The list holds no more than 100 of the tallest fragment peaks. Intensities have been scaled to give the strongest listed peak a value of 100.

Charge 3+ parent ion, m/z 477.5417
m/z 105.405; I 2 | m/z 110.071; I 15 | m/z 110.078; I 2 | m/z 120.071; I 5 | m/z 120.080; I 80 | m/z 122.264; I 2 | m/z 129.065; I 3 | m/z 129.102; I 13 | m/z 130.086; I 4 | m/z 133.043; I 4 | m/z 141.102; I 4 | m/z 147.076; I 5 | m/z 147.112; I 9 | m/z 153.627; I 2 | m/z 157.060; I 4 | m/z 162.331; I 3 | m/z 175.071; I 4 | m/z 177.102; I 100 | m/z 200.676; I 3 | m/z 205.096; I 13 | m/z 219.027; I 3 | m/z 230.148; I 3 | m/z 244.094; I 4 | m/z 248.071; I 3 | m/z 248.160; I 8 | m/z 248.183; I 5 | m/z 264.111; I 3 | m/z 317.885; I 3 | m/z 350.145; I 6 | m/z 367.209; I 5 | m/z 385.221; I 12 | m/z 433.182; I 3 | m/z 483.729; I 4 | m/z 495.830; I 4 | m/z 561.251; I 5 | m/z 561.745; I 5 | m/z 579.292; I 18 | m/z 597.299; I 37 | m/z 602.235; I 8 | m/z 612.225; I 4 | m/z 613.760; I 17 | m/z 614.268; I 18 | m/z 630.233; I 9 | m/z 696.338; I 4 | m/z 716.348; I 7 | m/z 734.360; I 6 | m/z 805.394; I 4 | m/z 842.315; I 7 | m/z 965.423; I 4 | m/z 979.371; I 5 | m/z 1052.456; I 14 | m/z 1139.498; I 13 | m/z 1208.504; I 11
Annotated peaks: [(147.112, "y1+ +K"), (248.160, "y2+ +T"), (385.221, "y3+ +H"), (597.299, "y5+ +PD"), (734.360, "y6+ +H"), (805.394, "y7+ +A"), (965.423, "y8+ +C[Carbamidomethyl]"), (1052.456, "y9+ +S"), (1139.498, "y10+ +S"), (613.760, "y11++ +S"), (205.096, "b2+ +GF"), (129.102, "y1-H2O+"), (130.086, "y1-NH3+"), (230.148, "y2-H2O+"), (367.209, "y3-H2O+"), (579.292, "y5-H2O+"), (716.348, "y6-H2O+"), (1208.504, "y11-H2O+"), (177.102, "a2+"), (147.076, "internal SS-CO"), (157.060, "internal SS-H2O"), (175.071, "internal SS"), (248.071, "internal SC[Carbamidomethyl]"), (350.145, "internal HPD"), (110.071, "imm(H)"), (120.080, "imm(F)"), (133.043, "imm(C(cam))")]
ID: GFSSSC[Carbamidomethyl]AHPDHTK
Conf.: very high
Competing matches: none in contention
Chemical formula: C59H87N19O21S; Precursor mass error: -0.8 ppm; Bonds covered: 10 of 12; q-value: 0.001; Observed mass: 1429.603 Da; Order not fixed by the main ion series: G1-F2, P9-D10

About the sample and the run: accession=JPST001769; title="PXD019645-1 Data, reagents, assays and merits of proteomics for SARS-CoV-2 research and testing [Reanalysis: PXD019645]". Digestion: trypsin. MS instrument: Orbitrap Fusion Lumos.